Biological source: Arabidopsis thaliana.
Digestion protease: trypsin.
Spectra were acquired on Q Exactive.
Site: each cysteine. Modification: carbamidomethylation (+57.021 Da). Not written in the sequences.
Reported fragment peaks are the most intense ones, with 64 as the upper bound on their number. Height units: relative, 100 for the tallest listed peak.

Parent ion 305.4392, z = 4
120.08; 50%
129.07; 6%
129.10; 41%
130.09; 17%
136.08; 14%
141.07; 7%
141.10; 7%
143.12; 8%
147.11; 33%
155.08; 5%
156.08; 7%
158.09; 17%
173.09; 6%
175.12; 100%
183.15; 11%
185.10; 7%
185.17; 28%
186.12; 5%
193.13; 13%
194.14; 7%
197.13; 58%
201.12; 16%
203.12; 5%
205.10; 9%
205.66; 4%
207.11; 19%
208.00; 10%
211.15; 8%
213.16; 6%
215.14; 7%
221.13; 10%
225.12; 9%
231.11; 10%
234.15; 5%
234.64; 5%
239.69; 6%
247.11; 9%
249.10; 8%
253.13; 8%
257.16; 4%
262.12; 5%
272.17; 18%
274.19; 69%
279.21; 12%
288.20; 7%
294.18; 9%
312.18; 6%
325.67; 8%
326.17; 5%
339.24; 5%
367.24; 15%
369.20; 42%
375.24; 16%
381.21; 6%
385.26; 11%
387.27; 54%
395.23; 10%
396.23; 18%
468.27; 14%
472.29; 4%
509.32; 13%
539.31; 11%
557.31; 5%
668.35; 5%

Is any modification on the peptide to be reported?
No reportable modification.

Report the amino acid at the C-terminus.
R, that is, arginine.

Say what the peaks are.
175.12 -> y1 +R; 312.18 -> y2 +H; 369.20 -> y3 +G; 185.10 -> y3(2+); 468.27 -> y4 +V; 234.64 -> y4(2+); 539.31 -> y5 +A; 668.35 -> y6 +E; 158.09 -> y1-NH3; 325.67 -> y6-H2O(2+); 326.17 -> y6-NH3(2+); 211.15 -> b2-NH3; 367.24 -> b7-H2O(2+); 339.24 -> int. KPL

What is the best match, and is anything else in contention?
1. VKPLLEAVGHR | secure

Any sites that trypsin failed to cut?
There are none.

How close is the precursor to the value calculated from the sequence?
Theoretical m/z = 305.4384, thus error = +2.7 ppm.

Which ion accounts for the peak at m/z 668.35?
m/z 668.35 is assigned as y6, that is, the last 6 residues (EAVGHR), charge 1+.

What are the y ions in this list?
y1, y2, y3, y4, y5 and y6.